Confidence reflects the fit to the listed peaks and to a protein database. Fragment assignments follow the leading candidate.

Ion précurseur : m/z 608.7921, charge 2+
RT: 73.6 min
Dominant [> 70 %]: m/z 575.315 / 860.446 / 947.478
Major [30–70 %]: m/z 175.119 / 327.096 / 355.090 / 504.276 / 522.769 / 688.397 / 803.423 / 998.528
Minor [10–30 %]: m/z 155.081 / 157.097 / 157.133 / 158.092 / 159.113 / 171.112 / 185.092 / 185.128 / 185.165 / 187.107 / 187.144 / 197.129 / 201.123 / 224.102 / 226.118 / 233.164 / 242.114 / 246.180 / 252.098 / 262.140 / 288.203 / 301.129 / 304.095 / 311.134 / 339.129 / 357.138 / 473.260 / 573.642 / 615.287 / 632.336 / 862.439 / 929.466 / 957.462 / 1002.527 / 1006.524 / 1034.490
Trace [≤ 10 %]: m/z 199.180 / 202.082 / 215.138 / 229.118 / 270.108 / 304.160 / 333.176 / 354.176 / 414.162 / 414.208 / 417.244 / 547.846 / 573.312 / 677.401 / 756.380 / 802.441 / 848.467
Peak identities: 175.119 y1 +R, 304.160 y2 +E, 417.244 y3 +L, 504.276 y4 +S, 575.315 y5 +A, 688.397 y6 +L, 803.423 y7 +D, 860.446 y8 +G, 947.478 y9 +S, 522.769 y10^2 +P, 270.108 b3 +DGP, 357.138 b4 +S, 414.162 b5 +G, 158.092 y1-NH3, 929.466 y9-H2O, 252.098 b3-H2O, 339.129 b4-H2O, 242.114 a3, 155.081 GP internal, 157.097 PS-CO internal, 157.133 LA-CO internal, 185.092 PS internal, 185.128 LA internal, 201.123 SL internal, 229.118 DL internal
Shortlist:
* DGPSGDLASLER, 99%
Modifications: none
Formula: C49H81N15O21
Error: -2.9 ppm
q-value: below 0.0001
From protein: Adenylate/guanylate cyclase (SPOA0207, Q5LL22)
Protein positions: 974-985
Neutral mass: 1215.570 Da
Order not fixed by the main ion series: D1-G2

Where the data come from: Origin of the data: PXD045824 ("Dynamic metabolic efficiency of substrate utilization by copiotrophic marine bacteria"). Species listed for the study: Alteromonas macleodii and Ruegeria pomeroyi DSS-3. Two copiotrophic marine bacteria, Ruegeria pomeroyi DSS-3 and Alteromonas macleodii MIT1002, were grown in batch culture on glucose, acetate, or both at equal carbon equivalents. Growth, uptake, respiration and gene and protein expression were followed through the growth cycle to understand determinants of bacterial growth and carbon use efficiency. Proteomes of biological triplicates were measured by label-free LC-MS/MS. Conditions of this sample: strain: DSS-3; material: cells; medium: acetate. Digested with trypsin. Mass spectrometer used: Orbitrap Fusion.